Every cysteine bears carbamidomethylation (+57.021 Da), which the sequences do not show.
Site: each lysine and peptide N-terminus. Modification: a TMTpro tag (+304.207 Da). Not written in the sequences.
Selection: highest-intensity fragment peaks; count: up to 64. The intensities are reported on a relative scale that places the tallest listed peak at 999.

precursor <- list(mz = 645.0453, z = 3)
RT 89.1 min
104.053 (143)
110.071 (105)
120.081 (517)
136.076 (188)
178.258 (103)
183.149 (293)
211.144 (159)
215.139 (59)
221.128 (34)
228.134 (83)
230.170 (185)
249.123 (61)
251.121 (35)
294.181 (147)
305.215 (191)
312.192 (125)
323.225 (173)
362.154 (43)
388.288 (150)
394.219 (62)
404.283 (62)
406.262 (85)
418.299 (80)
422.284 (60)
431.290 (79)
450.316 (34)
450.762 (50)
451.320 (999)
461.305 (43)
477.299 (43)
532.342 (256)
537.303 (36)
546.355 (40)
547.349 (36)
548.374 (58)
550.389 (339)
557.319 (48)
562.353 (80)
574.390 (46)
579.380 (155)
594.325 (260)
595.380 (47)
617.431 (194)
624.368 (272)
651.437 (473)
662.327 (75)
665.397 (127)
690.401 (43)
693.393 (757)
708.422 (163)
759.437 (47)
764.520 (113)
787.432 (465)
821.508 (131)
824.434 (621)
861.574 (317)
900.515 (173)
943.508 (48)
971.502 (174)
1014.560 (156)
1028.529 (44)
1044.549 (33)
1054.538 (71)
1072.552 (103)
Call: TMGVMFTPLTVK
ID confidence: 99%
PTMs: only the fixed ones
Chemical formula: C76[13C]14H151N15[15N]4O22S2
Precursor mass error: +3.5 ppm
Intensity explained: 62%
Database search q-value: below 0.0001
From protein: Eukaryotic translation initiation factor 3 subunit F (Eif3f, Q9DCH4)
Location: 231-242
Protein's organism: Mus musculus
Precursor neutral mass: 1932.114 Da
Order not fixed by the main ion series: none
Annotated peaks: y1 at 451.320 | y2 at 550.389 | y3 at 651.437 | y4 at 764.520 | y5 at 861.574 | y5(2+) at 431.290 | b1 at 406.262 | b2 at 537.303 | b3 at 594.325 | b4 at 693.393 | b5 at 824.434 | b6 at 971.502 | b7 at 1072.552 | y5-H2O(2+) at 422.284 | y10-NH3(2+) at 690.401 | b7-H2O at 1054.538 | a4 at 665.397 | a6 at 943.508 | a7 at 1044.549 | int. PL-CO at 183.149 | int. PL at 211.144 | int. LT at 215.139 | int. FT-CO at 221.128 | int. FT at 249.123 | int. TPL-H2O at 294.181 | int. TPL at 312.192 | imm(M) at 104.053 | imm(F) at 120.081 | cleaved tag at 305.215
Looks chimeric with: ATFYLNVLEQK, charge 3, m/z 645.38; its peaks: b2 at 477.299 | y2 at 579.380 | b3 at 624.368 | y3 at 708.422 | b4 at 787.432 | y4 at 821.508 | b5 at 900.515 | b6 at 1014.560

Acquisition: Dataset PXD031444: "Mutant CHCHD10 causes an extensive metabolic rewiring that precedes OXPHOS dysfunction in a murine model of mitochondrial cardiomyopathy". In terms of species, the sample is from Mus musculus. Sample details: material: heart. The digest was prepared with trypsin. How were the spectra acquired? On Orbitrap Fusion Lumos, using HCD.